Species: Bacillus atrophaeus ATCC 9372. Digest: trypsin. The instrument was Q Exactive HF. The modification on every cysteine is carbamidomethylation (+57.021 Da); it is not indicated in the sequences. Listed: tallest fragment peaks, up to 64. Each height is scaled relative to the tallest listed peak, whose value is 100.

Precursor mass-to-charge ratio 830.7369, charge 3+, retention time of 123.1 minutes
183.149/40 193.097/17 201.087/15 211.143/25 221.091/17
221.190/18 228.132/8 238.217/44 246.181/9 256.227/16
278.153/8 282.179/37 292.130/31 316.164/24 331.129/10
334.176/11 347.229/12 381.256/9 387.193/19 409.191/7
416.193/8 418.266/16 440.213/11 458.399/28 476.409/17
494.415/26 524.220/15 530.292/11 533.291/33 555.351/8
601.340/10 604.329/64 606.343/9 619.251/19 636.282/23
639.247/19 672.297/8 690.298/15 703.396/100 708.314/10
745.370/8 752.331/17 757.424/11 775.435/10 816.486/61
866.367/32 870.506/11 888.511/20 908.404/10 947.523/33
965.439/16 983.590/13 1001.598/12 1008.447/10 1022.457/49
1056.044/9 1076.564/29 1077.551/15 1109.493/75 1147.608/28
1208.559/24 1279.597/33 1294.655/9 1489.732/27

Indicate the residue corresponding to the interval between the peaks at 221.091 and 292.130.
It works out to 71.039, which fits alanine (A) (residue mass 71.037).

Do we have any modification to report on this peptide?
None.

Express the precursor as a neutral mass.
The value is 2489.189 Da, the product of (m/z − 1.00728) and 3.

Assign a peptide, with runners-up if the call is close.
GYAMNVAETASTFAEMIVADATVK (99%)

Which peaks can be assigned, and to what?
a2 = 193.097 | b2 = 221.091 | y2 = 246.181 | b3 = 292.130 | y3 = 347.229 | internal-AMNV = 416.193 | y4 = 418.266 | y5 = 533.291 | y6 = 604.329 | b6-NH3 = 619.251 | b6 = 636.282 | b7-NH3 = 690.298 | y7 = 703.396 | y8 = 816.486 | y9 = 947.523 | b10 = 1008.447 | y10 = 1076.564 | y11 = 1147.608 | y23-NH3++ = 1208.559 | y12 = 1294.655
Probably mixed in: FSVLTAVGLLPIAVSGVNIDDMMK [z=3] - y2 = 278.153 | b3 = 334.176 | y3 = 409.191 | y4 = 524.220 | y5 = 639.247 | y6 = 752.331 | b8 = 775.435 | y8 = 965.439 | b10 = 1001.598 | y9 = 1022.457 | y10 = 1109.493 | y12 = 1279.597 | y14 = 1489.732